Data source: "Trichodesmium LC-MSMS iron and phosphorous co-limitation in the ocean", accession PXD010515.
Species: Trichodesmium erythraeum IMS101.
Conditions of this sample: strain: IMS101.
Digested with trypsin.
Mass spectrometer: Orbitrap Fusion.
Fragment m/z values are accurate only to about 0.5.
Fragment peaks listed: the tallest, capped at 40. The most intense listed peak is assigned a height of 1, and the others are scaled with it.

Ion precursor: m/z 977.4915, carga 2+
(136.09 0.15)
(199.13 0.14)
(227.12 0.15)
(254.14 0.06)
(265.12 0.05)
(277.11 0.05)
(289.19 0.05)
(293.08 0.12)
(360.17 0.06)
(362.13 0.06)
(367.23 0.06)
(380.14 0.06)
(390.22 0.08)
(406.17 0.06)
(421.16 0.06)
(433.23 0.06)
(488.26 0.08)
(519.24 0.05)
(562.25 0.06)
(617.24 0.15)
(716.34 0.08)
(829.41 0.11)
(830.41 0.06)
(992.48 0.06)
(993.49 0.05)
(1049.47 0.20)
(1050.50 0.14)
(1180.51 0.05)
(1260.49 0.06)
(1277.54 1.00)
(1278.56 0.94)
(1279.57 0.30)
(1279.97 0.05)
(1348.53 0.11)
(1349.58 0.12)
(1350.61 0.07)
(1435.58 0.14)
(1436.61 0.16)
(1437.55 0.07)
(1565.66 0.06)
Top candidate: LLYESAPMGYLVEQAGGR
Probability correct: 99%
Modified residues: none | Molecular formula: C87H136N22O27S | Theoretical neutral mass: 1952.9666 Da | Error: +0.9 ppm | Matched intensity: 72% | Bond coverage: 14 of 17 | From protein: Fructose-1,6-bisphosphatase class 1 (fbp, Q118F5) | Taxon: Trichodesmium erythraeum | Measured neutral mass: 1952.968 Da
Matched peaks: 289.19 is y3+, 360.17 is y4+, 488.26 is y5+, 617.24 is y6+, 716.34 is y7+, 829.41 is y8+, 992.48 is y9+, 1049.47 is y10+, 1180.51 is y11+, 1277.54 is y12+, 1348.53 is y13+, 1435.58 is y14+, 227.12 is b2+, 390.22 is b3+, 519.24 is b4+, 1260.49 is y12-NH3+, 199.13 is a2+, 362.13 is a3+, 136.09 is immonium Y, 830.41 is y8+ 13C, 1050.50 is y10+ 13C, 1278.56 is y12+ 13C